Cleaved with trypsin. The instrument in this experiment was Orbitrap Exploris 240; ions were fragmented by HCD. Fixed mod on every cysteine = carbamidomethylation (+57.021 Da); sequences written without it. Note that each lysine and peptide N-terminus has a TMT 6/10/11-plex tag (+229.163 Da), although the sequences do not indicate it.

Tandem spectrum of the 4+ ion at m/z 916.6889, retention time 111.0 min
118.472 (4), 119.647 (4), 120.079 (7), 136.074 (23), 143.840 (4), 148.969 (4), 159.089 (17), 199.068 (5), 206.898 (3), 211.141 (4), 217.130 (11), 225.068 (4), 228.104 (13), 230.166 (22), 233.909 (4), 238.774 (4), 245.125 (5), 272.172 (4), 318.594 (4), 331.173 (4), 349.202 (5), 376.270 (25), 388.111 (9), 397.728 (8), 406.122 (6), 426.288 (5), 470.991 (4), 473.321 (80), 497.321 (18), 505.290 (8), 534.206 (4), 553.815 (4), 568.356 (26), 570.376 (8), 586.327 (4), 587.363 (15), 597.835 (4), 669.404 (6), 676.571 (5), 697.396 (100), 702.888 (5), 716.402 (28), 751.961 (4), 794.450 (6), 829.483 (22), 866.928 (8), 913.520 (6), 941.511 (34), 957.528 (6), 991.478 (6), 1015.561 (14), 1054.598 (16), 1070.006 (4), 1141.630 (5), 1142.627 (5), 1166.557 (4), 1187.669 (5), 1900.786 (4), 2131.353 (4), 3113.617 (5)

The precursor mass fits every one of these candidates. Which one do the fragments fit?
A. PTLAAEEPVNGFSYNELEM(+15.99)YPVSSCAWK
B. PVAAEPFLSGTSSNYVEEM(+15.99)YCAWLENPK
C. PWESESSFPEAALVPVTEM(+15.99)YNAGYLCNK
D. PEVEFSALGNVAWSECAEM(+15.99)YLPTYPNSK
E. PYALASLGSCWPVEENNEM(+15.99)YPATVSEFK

B, PVAAEPFLSGTSSNYVEEM(+15.99)YCAWLENPK. Matches among the b and y ions: 2 for A, 14 for B, 1 for C, 1 for D and 1 for E.

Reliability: confident
Identified fragments: y1+ at 376.27, y2+ at 473.32, y3+ at 587.36, y4+ at 716.40, y5+ at 829.48, y6+ at 1015.56, b2+ at 426.29, b3+ at 497.32, b4+ at 568.36, b5+ at 697.40, b6+ at 794.45, b7+ at 941.51, b8+ at 1054.60, b9+ at 1141.63, a5+ at 669.40, a7+ at 913.52, internal-PF-CO at 217.13, internal-PF at 245.13, internal-EEM(+15.99)-H2O at 388.11, internal-EEM(+15.99) at 406.12, imm(F) at 120.08, imm(Y) at 136.07, imm(W) at 159.09, whole tag at 230.17, b9+ M+1 at 1142.63